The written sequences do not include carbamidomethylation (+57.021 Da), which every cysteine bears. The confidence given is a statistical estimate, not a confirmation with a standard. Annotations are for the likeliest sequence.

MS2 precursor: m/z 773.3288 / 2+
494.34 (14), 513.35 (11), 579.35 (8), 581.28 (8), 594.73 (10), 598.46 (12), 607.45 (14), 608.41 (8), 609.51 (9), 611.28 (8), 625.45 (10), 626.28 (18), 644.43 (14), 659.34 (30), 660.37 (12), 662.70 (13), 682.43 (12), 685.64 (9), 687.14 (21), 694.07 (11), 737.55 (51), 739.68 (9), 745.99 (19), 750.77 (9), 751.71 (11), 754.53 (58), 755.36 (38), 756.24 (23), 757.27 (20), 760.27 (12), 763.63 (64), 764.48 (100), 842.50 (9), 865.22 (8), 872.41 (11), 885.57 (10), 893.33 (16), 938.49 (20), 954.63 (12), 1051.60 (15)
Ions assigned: {"754.53": "y6+", "954.63": "y8+ +SI", "893.33": "b8+", "764.48": "parent-H2O++"}
Putative IDs:
  QSSCESITDEFSR (90%)
Precursor error: +1.1 ppm
Explained intensity: 24%
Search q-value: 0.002
From protein: A-kinase anchor protein SPHKAP (Sphkap, Q6NSW3)
Species: Mus musculus
Stretches of unproven order: Q1-E5, S6-I7, D9-R13

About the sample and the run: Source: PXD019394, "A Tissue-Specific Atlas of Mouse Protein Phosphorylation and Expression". Taxon: Mus musculus. Sample conditions: run type: fraction series; material: brain; extract: whole proteome, in-gel tryptic digest; fraction: 3. For digestion, trypsin was used. The instrument was LTQ Orbitrap, and the fragmentation method was CID. The fragment scans are low resolution (about ±0.5 m/z).